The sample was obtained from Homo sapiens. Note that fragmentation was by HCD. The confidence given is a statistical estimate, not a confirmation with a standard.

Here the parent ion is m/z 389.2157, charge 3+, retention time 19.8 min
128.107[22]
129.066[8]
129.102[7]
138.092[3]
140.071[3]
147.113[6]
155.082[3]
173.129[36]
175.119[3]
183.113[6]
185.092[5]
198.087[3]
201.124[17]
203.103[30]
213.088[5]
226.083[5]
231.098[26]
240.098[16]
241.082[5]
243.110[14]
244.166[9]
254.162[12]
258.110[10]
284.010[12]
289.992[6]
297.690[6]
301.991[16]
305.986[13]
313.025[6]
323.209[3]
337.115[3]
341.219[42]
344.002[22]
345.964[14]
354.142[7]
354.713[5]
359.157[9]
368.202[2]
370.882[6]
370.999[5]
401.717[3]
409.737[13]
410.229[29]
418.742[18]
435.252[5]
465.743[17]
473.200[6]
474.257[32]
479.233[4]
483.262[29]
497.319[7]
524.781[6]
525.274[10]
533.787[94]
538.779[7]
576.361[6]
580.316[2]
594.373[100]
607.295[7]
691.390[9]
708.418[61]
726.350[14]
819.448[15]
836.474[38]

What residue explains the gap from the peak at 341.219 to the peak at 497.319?
Subtraction gives 156.100, which matches the residue mass of arginine (R) (156.101).

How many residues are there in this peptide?
10 amino acid residues.

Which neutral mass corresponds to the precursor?
Evaluating 3 × (m/z − 1.00728) gives 1164.625 Da.

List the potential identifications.
VTEQNPRPPK
Confidence: 99%

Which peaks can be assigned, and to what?
594.37 is y5; 533.79 is y9^2; 708.42 is y6; 341.22 is y3; 836.47 is y7; 173.13 is a2; 474.26 is y8-H2O^2; 203.10 is TE-CO internal; 410.23 is y7-NH3^2; 483.26 is y8^2; 231.10 is TE internal; 418.74 is y7^2; 201.12 is b2; 240.10 is EQ-H2O internal; 819.45 is y7-NH3; 243.11 is QN internal; 254.16 is PR internal; 525.27 is y9-NH3^2; 258.11 is EQ internal; 244.17 is y2; 359.16 is TEQ internal; 691.39 is y6-NH3; 129.10 is y1-H2O; 497.32 is y4; 297.69 is y5^2; 183.11 is b2-H2O; 473.20 is TEQN internal; 147.11 is y1; 524.78 is y9-H2O^2; 354.71 is y6^2; 213.09 is TE-H2O internal; 323.21 is y3-H2O; 368.20 is NPR internal

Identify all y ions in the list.
y1, y2, y3, y4, y5, y6, y7, y8 and y9.

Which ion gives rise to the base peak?
m/z 594.373 = y5; the last 5 residues (PRPPK), charge 1+.

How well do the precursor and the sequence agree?
Error in ppm: +0.1 (calculated m/z 389.2157).

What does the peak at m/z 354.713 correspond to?
The ion y6^2 accounts for m/z 354.713: the last 6 residues (NPRPPK), charge 2+.